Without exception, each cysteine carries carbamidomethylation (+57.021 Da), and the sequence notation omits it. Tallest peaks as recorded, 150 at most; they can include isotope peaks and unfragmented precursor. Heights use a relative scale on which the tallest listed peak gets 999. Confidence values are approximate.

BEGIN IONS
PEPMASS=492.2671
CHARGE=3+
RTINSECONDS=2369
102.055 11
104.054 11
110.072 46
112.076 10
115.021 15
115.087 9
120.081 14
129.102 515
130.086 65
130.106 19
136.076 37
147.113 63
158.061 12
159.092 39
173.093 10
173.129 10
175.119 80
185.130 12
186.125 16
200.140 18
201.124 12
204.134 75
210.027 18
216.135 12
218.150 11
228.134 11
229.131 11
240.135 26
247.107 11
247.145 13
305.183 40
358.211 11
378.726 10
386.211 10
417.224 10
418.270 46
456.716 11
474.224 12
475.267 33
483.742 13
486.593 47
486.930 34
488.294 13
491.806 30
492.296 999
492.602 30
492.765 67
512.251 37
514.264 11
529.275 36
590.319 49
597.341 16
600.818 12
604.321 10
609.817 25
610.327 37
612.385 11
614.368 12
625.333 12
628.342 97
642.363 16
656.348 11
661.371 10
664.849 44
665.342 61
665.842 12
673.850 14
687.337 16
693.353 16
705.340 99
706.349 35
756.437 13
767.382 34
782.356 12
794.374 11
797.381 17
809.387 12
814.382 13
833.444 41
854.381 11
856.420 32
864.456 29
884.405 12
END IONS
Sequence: KQTGNIKDGDLTGK (very strong)
Precursor mass error: +0.5 ppm; Matched intensity: 43%; From protein: Apolipophorins (apolpp, Q9V496); Residues: 1774-1787; Observed mass: 1473.779 Da
Fragment annotation: 147.113 [y1], 204.134 [y2], 305.183 [y3], 418.270 [y4], 590.319 [y6], 705.340 [y7], 833.444 [y8], 417.224 [y8++], 609.817 [y12++], 673.850 [y13++], 358.211 [b3], 529.275 [b5], 642.363 [b6], 664.849 [b13++], 129.102 [y1-H2O], 130.086 [y1-NH3], 186.125 [y2-H2O], 201.124 [y4-NH3++], 687.337 [y7-H2O], 600.818 [y12-H2O++], 665.342 [y13-NH3++], 240.135 [b2-NH3], 120.081 [b2-H2O++], 512.251 [b5-NH3], 625.333 [b6-NH3], 614.368 [a6], 486.593 [precursor-NH3+++], 130.106 [y1-H2O isotope], 486.930 [precursor-NH3+++ isotope], 665.842 [y13-NH3++ isotope], 706.349 [y7 isotope]

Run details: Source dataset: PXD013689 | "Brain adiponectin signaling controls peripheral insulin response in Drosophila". This one is from Drosophila melanogaster. Experimental condition: material: whole larvae lysate; extract: anti-Myc immunoprecipitation. Proteolytic enzyme: trypsin. Instrument for these spectra: Q Exactive.